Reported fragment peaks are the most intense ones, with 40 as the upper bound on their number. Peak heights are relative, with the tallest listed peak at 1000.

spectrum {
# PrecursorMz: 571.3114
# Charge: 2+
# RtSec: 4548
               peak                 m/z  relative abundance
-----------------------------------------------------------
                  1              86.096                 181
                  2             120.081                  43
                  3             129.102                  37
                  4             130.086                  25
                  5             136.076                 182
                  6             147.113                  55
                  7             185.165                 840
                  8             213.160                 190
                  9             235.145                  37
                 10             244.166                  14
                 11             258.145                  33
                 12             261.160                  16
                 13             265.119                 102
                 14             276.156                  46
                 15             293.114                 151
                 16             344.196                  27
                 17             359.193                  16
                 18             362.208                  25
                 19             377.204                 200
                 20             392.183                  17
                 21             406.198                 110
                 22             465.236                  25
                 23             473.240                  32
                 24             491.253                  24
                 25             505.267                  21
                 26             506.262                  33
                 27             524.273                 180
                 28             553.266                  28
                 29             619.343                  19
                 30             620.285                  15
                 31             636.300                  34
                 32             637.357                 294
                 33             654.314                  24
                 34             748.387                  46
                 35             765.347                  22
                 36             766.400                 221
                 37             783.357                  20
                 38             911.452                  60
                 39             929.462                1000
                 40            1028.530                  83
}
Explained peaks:
y1 +K: 147.113
y2 +E: 276.156
y3 +T: 377.204
y4 +F: 524.273
y5 +L: 637.357
y6 +E: 766.400
y7 +Y: 929.462
y7^2+: 465.236
y8 +V: 1028.530
b2 +LV: 213.160
b4 +YE: 505.267
y1-H2O: 129.102
y1-NH3: 130.086
y2-H2O: 258.145
y3-H2O: 359.193
y4-H2O: 506.262
y5-H2O: 619.343
y6-H2O: 748.387
y7-H2O: 911.452
a2: 185.165
internal LF: 261.160
internal YE-CO: 265.119
internal YE: 293.114
internal LFT-H2O: 344.196
internal LFT: 362.208
internal VYE: 392.183
internal YEL: 406.198
internal ELFT: 491.253
internal YELF: 553.266
Imm-L/I: 86.096
Imm-F: 120.081
Imm-Y: 136.076
Possible identities:
* LVYELFTEK (0.99)
Elemental formula: C55H84N10O16; Error: +1.4 ppm; Share of listed intensity explained: 96%; Cleavages seen: 8 of 8; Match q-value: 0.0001; From protein: Tripeptidyl-peptidase 2 (KIW84_065364, A0A9D5A9N1); Protein's organism: Pisum sativum; Neutral mass: 1140.608 Da

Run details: Origin (species): Lathyrus oleraceus. The study asks how lipids move from the chloroplast envelope to the thylakoid membrane, testing for direct membrane contacts. Pea chloroplast membranes were split into inner envelope and thylakoid fractions and then separated on continuous sucrose gradients. Serial gradient fractions were profiled by proteomics to find proteins enriched in an intermediate-density membrane population. Sample conditions: material: chloroplast membrane fraction; extract: sucrose gradient membrane fraction, in-gel tryptic digest. The proteins were cleaved with trypsin. Mass spectrometer used: Orbitrap Eclipse.